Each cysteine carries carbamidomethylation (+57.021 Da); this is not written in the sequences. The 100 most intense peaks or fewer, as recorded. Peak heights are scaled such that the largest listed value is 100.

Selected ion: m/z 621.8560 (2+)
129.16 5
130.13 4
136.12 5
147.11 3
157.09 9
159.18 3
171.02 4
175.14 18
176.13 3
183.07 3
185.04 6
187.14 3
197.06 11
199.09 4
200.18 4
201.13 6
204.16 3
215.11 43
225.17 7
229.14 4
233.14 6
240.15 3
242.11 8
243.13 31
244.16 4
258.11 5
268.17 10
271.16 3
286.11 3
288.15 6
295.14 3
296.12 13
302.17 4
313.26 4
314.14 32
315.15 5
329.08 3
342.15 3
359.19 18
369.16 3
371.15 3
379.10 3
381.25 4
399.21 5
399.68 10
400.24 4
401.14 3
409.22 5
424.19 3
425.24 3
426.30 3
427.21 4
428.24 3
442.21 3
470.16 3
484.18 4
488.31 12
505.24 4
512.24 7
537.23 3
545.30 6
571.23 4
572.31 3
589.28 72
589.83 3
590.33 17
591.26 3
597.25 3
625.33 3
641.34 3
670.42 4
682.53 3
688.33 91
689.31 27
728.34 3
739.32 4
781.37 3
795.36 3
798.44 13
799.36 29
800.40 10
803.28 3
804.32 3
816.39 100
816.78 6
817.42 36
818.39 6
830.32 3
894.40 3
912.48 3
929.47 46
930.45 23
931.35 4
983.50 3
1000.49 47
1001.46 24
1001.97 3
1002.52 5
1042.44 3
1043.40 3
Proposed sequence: ELALQVTEAIR - 0.99
Mods: none
Formula: C54H95N15O18
Explained intensity: 70%
Organism: Trichodesmium erythraeum
Neutral mass: 1241.697 Da
Residues the ladder does not order: E1-L2
Ions assigned: 175.14: y1+, 288.15: y2+, 359.19: y3+, 488.31: y4+, 589.28: y5+, 688.33: y6+, 816.39: y7+, 929.47: y8+, 1000.49: y9+, 243.13: b2+, 314.14: b3+, 427.21: b4+, 157.09: y1-H2O+, 271.16: y2-NH3+, 342.15: y3-NH3+, 571.23: y5-H2O+, 670.42: y6-H2O+, 798.44: y7-H2O+, 799.36: y7-NH3+, 399.68: y7-H2O++, 912.48: y8-NH3+, 983.50: y9-NH3+, 225.17: b2-H2O+, 296.12: b3-H2O+, 409.22: b4-H2O+, 537.23: b5-H2O+, 215.11: a2+, 286.11: a3+, 399.21: a4+, 689.31: y6+ isotope, 800.40: y7-NH3+ isotope, 930.45: y8+ isotope, 1001.46: y9+ isotope

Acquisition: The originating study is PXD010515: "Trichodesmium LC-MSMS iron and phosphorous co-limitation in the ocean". This one is from Trichodesmium erythraeum IMS101. The proteins underwent trypsin digestion. The measurements were made on Orbitrap Fusion. Fragment m/z values are accurate only to about 0.5.